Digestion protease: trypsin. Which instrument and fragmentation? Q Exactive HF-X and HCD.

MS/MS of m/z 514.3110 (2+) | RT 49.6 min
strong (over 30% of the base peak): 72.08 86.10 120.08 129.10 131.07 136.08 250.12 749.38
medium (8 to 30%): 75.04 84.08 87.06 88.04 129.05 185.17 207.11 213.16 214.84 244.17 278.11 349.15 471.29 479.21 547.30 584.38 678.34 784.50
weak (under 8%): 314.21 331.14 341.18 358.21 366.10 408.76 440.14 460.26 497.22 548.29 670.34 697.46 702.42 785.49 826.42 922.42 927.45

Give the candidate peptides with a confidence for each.
GSVSLILNPK (confidence 0.99)

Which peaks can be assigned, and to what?
Imm-L/I = 86.10; Imm-V = 72.08; y1-H2O = 129.10; y2 = 244.17; Imm-K-NH3 = 84.08; y7 = 784.50; y5 = 584.38; Imm-N = 87.06; y4 = 471.29; y3 = 358.21; y6 = 697.46; y3-NH3 = 341.18; internal-SLI = 314.21

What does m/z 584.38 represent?
The peak at m/z 584.38 comes from y5, that is, the last 5 residues (ILNPK), charge 1+.

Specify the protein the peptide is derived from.
Transcriptional coactivator ADA2 (PF3D7_1014600, Q8IJP9), residues 2564 to 2573.